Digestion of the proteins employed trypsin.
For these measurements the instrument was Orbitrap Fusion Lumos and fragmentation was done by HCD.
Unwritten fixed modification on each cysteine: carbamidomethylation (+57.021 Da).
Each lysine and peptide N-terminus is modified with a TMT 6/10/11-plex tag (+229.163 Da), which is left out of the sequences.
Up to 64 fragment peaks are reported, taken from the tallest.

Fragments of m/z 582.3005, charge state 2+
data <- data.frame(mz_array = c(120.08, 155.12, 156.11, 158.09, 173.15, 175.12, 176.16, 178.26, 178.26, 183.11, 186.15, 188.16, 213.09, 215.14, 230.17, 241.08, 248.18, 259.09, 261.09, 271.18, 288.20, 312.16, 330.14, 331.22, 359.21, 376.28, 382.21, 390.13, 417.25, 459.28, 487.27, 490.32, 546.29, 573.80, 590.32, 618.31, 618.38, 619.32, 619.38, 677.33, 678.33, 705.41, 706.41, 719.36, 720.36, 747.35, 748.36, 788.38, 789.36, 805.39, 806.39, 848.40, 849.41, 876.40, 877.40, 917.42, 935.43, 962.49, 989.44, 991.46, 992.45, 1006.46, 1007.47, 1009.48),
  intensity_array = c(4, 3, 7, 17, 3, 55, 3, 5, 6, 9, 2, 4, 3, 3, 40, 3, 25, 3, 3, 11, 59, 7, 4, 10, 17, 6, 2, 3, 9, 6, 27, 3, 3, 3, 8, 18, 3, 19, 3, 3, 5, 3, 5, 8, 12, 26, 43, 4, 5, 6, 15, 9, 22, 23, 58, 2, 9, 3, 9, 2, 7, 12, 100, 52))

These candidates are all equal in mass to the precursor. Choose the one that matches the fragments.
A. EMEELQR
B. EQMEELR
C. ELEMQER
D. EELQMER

B fits best.

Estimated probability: 99%
Fragment matches:
175.12	y1
288.20	y2
417.25	y3
546.29	y4
677.33	y5
805.39	y6
359.21	b1
487.27	b2
618.31	b3
747.35	b4
876.40	b5
158.09	y1-NH3
271.18	y2-NH3
331.22	a1
459.28	a2
590.32	a3
719.36	a4
848.40	a5
390.13	internal MEE
230.17	intact tag